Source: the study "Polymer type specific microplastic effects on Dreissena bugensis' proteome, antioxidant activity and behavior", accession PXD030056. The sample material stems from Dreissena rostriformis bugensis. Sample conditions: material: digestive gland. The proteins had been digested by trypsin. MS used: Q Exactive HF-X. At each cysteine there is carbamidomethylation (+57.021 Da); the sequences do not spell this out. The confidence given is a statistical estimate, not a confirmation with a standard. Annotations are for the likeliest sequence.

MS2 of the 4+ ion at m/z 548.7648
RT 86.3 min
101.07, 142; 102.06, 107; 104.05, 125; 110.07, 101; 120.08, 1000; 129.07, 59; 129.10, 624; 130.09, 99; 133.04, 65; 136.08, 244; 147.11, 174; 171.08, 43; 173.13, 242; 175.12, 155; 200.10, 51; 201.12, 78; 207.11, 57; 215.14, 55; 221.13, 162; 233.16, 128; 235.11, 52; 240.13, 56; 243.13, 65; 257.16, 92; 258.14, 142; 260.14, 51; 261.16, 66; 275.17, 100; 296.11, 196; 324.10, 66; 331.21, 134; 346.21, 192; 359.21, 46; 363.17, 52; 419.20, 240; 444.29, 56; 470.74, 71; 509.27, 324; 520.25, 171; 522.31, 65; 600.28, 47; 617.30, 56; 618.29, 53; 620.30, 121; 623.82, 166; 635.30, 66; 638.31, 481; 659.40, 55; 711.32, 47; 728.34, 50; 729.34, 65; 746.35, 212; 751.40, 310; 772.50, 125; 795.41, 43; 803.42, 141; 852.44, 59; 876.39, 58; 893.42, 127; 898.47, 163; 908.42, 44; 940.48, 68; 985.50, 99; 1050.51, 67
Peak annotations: E immonium 102.06 | M immonium 104.05 | H immonium 110.07 | F immonium 120.08 | C(cam) immonium 133.04 | y(1) 175.12 | a(2) 221.13 | y(2)-NH3 257.16 | y(3) 331.21 | b(3)-H2O 359.21 | y(4) 444.29 | y(9)(2+) 470.74 | y(8) 803.42 | y(17)(2+) 908.42 | y(9) 940.48
Candidates:
- TFKPDFGCEGIHGGNMLGVR, 90%
Chemical formula: C95H146N28O28S2
Error: -0.1 ppm
Bonds covered: 6 of 19
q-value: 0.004
Measured neutral mass: 2191.030 Da
Order taken from the database: T1-K3, P4-I11, G13-M16, G18-V19